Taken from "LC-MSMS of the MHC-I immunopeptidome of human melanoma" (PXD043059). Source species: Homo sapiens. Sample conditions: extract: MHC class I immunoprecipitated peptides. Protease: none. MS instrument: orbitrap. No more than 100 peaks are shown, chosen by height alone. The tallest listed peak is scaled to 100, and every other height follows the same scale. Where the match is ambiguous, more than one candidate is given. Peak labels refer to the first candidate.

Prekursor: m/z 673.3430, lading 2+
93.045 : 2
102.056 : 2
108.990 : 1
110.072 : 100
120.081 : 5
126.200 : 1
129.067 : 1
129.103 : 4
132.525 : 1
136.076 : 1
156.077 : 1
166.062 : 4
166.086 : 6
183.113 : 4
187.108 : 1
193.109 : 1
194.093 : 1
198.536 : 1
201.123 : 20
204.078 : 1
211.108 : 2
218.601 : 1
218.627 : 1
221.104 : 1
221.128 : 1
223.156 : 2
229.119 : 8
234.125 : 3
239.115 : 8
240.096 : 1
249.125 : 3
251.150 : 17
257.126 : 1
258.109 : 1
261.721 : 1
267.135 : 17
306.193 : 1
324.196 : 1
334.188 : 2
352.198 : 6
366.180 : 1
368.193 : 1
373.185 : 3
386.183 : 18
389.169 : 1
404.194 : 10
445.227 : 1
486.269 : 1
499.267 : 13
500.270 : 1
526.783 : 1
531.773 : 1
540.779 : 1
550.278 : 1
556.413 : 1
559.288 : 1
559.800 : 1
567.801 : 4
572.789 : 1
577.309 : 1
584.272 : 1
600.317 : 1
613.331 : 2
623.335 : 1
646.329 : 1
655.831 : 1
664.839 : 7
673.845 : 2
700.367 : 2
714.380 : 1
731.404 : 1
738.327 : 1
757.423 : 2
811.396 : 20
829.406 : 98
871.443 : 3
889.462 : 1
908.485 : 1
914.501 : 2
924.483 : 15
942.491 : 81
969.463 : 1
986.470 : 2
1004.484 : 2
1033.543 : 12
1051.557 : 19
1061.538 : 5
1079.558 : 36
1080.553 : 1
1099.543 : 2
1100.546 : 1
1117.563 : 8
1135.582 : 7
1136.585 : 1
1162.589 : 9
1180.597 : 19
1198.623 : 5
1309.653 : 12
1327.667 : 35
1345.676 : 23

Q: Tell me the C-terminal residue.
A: F, that is, phenylalanine.

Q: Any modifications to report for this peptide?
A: None.

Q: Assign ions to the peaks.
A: 166.086 -> y1, 267.135 -> y2, 404.194 -> y3, 889.462 -> y7, 445.227 -> y7(2+), 1004.484 -> y8, 1117.563 -> y9, 559.288 -> y9(2+), 229.119 -> b2, 613.331 -> b5, 714.380 -> b6, 829.406 -> b7, 942.491 -> b8, 1079.558 -> b9, 1180.597 -> b10, 249.125 -> y2-H2O, 386.183 -> y3-H2O, 499.267 -> y4-H2O, 871.443 -> y7-H2O, 986.470 -> y8-H2O, 550.278 -> y9-H2O(2+), 1198.623 -> y10-H2O, 211.108 -> b2-H2O, 324.196 -> b3-H2O, 811.396 -> b7-H2O, 924.483 -> b8-H2O, 1061.538 -> b9-H2O, 1162.589 -> b10-H2O, 102.056 -> a1, 201.123 -> a2, 914.501 -> a8, 1051.557 -> a9, 1345.676 -> parent, 221.104 -> internal HT-H2O, 223.156 -> internal IH-CO, 239.115 -> internal HT, 251.150 -> internal IH, 334.188 -> internal IHT-H2O, 352.198 -> internal IHT, 366.180 -> internal DIH, 373.185 -> internal DRT, 486.269 -> internal LDRT, 110.072 -> immonium H, 120.081 -> immonium F, 500.270 -> y4-H2O M+1, 1080.553 -> b9 M+1

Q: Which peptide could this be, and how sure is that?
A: EVLDRTDIHTF, 0.99

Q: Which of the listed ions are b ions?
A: b2, b5, b6, b7, b8, b9 and b10.

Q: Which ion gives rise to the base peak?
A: The ion observed at m/z 110.072 is immonium H. It represents the immonium ion of histidine.

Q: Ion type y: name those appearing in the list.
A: y1, y2, y3, y7, y8 and y9.